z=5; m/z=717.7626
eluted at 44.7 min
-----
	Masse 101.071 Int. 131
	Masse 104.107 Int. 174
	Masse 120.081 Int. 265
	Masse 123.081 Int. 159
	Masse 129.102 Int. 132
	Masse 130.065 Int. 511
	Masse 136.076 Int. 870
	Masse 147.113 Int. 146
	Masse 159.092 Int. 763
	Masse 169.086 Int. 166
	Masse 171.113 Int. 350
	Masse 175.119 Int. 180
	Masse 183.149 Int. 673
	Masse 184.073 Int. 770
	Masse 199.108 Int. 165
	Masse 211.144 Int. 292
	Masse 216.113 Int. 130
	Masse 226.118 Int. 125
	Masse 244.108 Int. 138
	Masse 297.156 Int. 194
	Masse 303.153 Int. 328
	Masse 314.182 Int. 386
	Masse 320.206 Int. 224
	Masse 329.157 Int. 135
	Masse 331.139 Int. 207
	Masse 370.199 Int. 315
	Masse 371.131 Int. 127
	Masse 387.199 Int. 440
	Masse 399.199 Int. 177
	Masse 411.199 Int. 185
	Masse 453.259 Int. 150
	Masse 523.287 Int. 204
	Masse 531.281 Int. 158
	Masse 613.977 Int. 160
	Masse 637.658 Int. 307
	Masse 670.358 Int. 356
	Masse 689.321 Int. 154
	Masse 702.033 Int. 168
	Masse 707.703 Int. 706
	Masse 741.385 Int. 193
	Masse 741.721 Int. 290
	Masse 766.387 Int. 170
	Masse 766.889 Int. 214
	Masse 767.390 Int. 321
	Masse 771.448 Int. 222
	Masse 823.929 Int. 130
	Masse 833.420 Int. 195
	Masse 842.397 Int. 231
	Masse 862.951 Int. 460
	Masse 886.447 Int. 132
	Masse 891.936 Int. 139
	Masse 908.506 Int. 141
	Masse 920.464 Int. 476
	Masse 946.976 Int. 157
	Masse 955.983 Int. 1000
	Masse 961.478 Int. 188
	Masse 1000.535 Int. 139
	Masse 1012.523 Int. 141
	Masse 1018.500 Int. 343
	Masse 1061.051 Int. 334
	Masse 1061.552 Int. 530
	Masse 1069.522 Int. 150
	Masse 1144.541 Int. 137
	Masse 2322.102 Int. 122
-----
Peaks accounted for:
* 147.113 = y(1) +K
* 771.448 = y(7)
* 908.506 = y(8) +H
* 862.951 = y(16)++
* 920.464 = y(17)++ +N[+0.9840]
* 613.977 = y(17)+++
* 955.983 = y(18)++ +A
* 637.658 = y(18)+++
* 1012.523 = y(19)++ +I
* 1061.051 = y(20)++ +P
* 707.703 = y(20)+++
* 741.385 = y(21)+++ +T
* 199.108 = b(2) +TP
* 523.287 = b(6)
* 670.358 = b(7) +F
* 833.420 = b(8) +Y
* 961.478 = b(9) +Q
* 1018.500 = b(10) +G
* 129.102 = y(1)-H2O
* 946.976 = y(18)-H2O++
* 171.113 = a(2)
* 183.149 = int(PI-CO)
* 211.144 = int(PI)
* 216.113 = int(GW-CO)
* 226.118 = int(PAG)
* 244.108 = int(GW)
* 329.157 = int(RGD)
* 331.139 = int(GWS)
* 101.071 = immonium Q
* 120.081 = immonium F
* 136.076 = immonium Y
* 159.092 = immonium W
* 741.721 = y(21)+++ isotope
* 1061.552 = y(20)++ isotope
Call: TPPAGVFYQGWSATPIAN[+0.9840]GSLGHDIHHPRGDAKK picked at isotope +1
ID confidence: 90%
Molecular formula: C161H239N47O47; Theoretical neutral mass: 3582.7756 Da; Backbone bonds with an ion: 15 of 33; Measured neutral mass: 3583.777 Da (M+1 peak); Stretches of unproven order: T1-P2, P3-V6, W11-A13, G19-H26, P28-K33

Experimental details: The protease used was trypsin. Peptide fragmentation: HCD.